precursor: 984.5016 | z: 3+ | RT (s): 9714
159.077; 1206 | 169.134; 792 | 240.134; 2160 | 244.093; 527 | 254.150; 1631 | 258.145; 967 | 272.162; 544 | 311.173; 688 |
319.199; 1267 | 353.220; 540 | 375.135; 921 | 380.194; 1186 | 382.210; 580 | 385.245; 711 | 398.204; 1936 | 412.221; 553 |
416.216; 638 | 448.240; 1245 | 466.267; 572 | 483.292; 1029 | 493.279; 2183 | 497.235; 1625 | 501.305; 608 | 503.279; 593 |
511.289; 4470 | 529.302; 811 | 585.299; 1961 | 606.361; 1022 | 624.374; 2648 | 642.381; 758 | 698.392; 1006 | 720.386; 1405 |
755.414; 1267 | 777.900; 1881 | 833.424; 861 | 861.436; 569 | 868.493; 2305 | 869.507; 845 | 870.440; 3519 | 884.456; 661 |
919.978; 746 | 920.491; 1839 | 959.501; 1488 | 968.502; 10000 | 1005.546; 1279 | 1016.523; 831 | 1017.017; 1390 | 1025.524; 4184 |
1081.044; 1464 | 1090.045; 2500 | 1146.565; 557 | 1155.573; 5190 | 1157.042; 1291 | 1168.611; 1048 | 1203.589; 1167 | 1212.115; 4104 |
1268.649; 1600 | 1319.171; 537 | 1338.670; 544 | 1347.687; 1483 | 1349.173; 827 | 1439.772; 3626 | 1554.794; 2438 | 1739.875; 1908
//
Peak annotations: 968.502 is y18²⁺, 1155.573 is y21²⁺, 511.289 is b6-H2O, 1025.524 is y19²⁺, 1212.115 is y22²⁺, 1439.772 is y13, 870.440 is y16²⁺, 624.374 is b7-H2O, 1090.045 is y20²⁺, 1554.794 is y14, 868.493 is y8, 493.279 is int. LLHE, 240.134 is b3-H2O, 585.299 is y5, 398.204 is b5-H2O, 1739.875 is y16, 777.900 is y14²⁺, 254.150 is int. PVG, 497.235 is int. PVGQN(deam), 1268.649 is y23²⁺, 959.501 is y18-H2O²⁺, 1347.687 is y25²⁺, 1081.044 is y20-H2O²⁺, 720.386 is y13²⁺, 1017.017 is y19-NH3²⁺, 1005.546 is y9, 319.199 is y3, 755.414 is b8-H2O, 448.240 is y4, 159.077 is b2, 380.194 is int. LHE, 1203.589 is y22-NH3²⁺, 1168.611 is y10, 698.392 is y6, 258.145 is b3, 375.135 is int. MEN, 833.424 is y15-NH3²⁺, 1016.523 is b10, 529.302 is b6, 642.381 is b7, 919.978 is y17²⁺, 385.245 is int. GTLL, 311.173 is int. NPV, 884.456 is b9-H2O, 416.216 is b5, 501.305 is a6, 503.279 is y9²⁺, 382.210 is int. PVGQ, 861.436 is y16-H2O²⁺, 1146.565 is y21-H2O²⁺, 272.162 is int. GTL, 1338.670 is y25-H2O²⁺, 1319.171 is y24²⁺, 244.093 is int. EN
Shortlist:
* GTVGTLLMENPVGQN(deam)GLTYHGLLHETAK	0.99
Molecular formula: C129H207N35O42S; Explained intensity: 91%; Bond coverage: 20 of 27; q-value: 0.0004; Protein: Isoleucine--tRNA ligase, cytoplasmic (IARS, A0A8V1AAK5); Protein positions: 1208-1235; Species: Gallus gallus; Residues whose order the peaks leave open: G1-T2, G13-Q14, G16-T18, G21-L22, T26-K28

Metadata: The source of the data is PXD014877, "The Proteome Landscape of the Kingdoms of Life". Conditions of this sample: organism: Gallus gallus; fraction: high-pH fraction 7. Proteins were cut into peptides with trypsin. Instrument used: Q Exactive. Fragmentation used: HCD.